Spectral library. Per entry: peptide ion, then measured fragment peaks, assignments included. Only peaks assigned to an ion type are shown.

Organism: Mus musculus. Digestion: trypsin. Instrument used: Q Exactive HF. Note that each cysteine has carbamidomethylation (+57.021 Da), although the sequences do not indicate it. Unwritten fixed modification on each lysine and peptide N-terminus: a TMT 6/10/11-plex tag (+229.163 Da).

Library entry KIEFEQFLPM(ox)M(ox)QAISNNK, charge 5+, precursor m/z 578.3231
(101.072 9) <immonium Q>
(120.081 54) <immonium F>
(230.171 46) <cleaved tag>
(245.096 15) <int. PM(ox)>
(276.102 3) <int. M(ox)Q>
(347.138 4) <int. M(ox)QA>
(376.276 32) <y1>
(392.132 7) <int. PM(ox)M(ox)>
(415.282 21) <b3++>
(473.291 3) <y2-NH3>
(488.816 14) <b4++>
(490.320 14) <y2>
(520.190 8) <int. PM(ox)M(ox)Q>
(553.338 53) <b5++>
(587.338 3) <y3-NH3>
(587.429 3) <b1>
(591.228 6) <int. PM(ox)M(ox)QA>
(617.367 100) <b6++>
(674.369 11) <y4-NH3>
(682.389 3) <b7-NH3++>
(690.901 40) <b7++>
(691.399 51) <y4>
(747.444 15) <b8++>
(787.452 3) <y5-NH3>
(804.479 8) <y5>
(875.517 4) <y6>
(1105.669 7) <b5>
(1233.728 4) <b6>
Match confidence: 0.99

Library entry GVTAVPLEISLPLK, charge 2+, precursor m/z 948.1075
(169.134 2) <int. VP-CO>
(183.149 11) <int. PL-CO>
(197.129 2) <int. VP>
(201.123 2) <int. VT>
(211.144 11) <int. PL>
(230.170 46) <cleaved tag>
(243.134 3) <int. LE>
(259.197 3) <a1>
(287.192 17) <b1>
(340.187 22) <int. PLE>
(358.265 18) <a2>
(376.276 41) <y1>
(386.260 21) <b2>
(453.271 5) <int. PLEI>
(459.314 5) <a3>
(469.298 5) <b3-H2O>
(487.308 46) <b3>
(489.360 6) <y2>
(530.351 24) <a4>
(540.303 2) <int. PLEIS>
(540.339 10) <b4-H2O>
(558.346 100) <b4>
(586.414 76) <y3>
(629.420 19) <a5>
(657.414 63) <b5>
(699.498 9) <y4>
(786.530 8) <y5>
(867.552 4) <b7>
(899.614 4) <y6>
(996.594 7) <b8>
(1028.655 2) <y7>
(1109.681 2) <b9>
(1196.709 2) <b10>
(1238.794 7) <y9>
Match confidence: 0.99

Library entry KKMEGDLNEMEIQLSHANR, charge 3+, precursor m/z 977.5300
(110.072 27) <immonium H>
(175.119 26) <y1>
(209.103 9) <int. HA>
(225.098 9) <int. SH>
(230.170 99) <cleaved tag>
(289.162 7) <y2>
(360.199 12) <y3>
(497.259 13) <y4>
(538.369 7) <b3++>
(584.290 21) <y5>
(587.429 14) <b1>
(602.890 17) <b4++>
(688.913 100) <b6++>
(697.375 14) <y6>
(802.476 27) <b8++>
(825.433 20) <y7>
(866.999 29) <b9++>
(932.518 14) <b10++>
(938.518 25) <y8>
(971.860 15) <precursor-NH3+++>
(997.040 36) <b11++>
(1053.584 9) <b12++>
(1067.562 15) <y9>
(1117.614 10) <b13++>
(1198.602 17) <y10>
(1327.645 8) <y11>
(1554.772 21) <y13>
(1726.823 7) <y15>
Match confidence: 0.90